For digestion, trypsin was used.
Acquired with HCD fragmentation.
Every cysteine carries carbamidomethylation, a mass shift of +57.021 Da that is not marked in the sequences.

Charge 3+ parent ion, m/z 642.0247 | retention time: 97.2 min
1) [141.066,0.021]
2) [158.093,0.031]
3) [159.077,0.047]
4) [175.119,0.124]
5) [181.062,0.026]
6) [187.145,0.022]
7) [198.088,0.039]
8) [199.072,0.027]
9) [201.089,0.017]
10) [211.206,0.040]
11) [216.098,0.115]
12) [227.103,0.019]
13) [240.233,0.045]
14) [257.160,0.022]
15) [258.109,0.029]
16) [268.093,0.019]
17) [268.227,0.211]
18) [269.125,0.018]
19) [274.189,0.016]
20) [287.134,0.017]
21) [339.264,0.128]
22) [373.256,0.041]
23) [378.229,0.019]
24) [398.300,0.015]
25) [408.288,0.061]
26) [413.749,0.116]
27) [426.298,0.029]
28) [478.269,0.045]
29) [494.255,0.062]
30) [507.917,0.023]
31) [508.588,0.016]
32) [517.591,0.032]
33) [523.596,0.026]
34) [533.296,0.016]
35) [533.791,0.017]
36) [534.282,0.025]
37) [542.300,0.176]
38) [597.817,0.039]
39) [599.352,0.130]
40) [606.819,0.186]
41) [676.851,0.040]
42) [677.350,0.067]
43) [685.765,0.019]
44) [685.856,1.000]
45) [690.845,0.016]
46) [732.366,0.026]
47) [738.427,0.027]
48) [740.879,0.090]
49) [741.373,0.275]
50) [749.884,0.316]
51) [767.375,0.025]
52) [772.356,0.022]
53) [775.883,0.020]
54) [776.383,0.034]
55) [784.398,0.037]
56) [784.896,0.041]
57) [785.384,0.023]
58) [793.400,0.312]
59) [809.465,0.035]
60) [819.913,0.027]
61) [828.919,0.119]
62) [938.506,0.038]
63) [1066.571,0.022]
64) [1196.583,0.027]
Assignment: (myr)-GASQSAEQEARPEVVR
P(correct): 90%
Modified residues: myristoylation on the N-terminus | Molecular formula: C83H142N24O28 | Theoretical neutral mass: 1923.0425 Da | Explained intensity: 87% | Cleavages seen: 13 of 15 | Observed mass: 1923.052 Da | Order taken from the database: S5-A6, P12-E13
Fragment ions: int AS-H2O (141.066); y1-NH3 (158.093); int AS (159.077); y1 (175.119); int SQ-H2O (198.088); int AE (201.089); int SQ (216.098); int PE (227.103); a1 (240.233); y2-NH3 (257.160); int EQ (258.109); b1 (268.227); int ASQ-H2O (269.125); y2 (274.189); int ASQ (287.134); b2 (339.264); y3 (373.256); y6++ (378.229); a3 (398.300); b3-H2O (408.288); y7++ (413.749); b3 (426.298); y8++ (478.269); y9-H2O++ (533.296); y9-NH3++ (533.791); y9++ (542.300); y10-H2O++ (597.817); y5 (599.352); y10++ (606.819); y12-H2O++ (676.851); y12++ (685.856); y6-NH3 (738.427); y13-H2O++ (740.879); y13-NH3++ (741.373); y13++ (749.884); y14-H2O++ (784.398); y14-H2O++ 13C (784.896); y14++ (793.400); y7-NH3 (809.465); y15-H2O++ (819.913); y15++ (828.919); y8-NH3 (938.506); y9-NH3 (1066.571)